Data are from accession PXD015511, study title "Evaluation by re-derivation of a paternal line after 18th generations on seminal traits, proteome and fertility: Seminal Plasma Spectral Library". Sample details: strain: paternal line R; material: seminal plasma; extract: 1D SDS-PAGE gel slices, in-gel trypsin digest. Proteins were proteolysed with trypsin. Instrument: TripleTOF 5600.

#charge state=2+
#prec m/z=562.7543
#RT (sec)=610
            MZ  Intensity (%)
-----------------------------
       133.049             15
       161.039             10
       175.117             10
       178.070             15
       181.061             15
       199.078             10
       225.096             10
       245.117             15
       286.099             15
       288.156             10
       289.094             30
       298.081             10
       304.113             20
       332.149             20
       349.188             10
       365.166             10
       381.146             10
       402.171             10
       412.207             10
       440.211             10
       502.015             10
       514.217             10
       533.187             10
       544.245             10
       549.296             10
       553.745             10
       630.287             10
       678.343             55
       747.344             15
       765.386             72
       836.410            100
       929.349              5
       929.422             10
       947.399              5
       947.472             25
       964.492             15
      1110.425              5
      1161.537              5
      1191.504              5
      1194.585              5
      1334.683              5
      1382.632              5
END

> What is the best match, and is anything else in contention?
1) C[+57.0215]QASESISSR (0.99)

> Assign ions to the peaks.
y1 +R 175.117, y3 +SS 349.188, y5 +SI 549.296, y6 +E 678.343, y7 +S 765.386, y8 +A 836.410, b2 +C[+57.0215]Q 289.094, parent-H2O(2+) 553.745, int. SIS 288.156, int. SES 304.113

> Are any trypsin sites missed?
No, none.

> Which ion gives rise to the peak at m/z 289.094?
m/z 289.094, ion b2, the first 2 residues (CQ), charge 1+.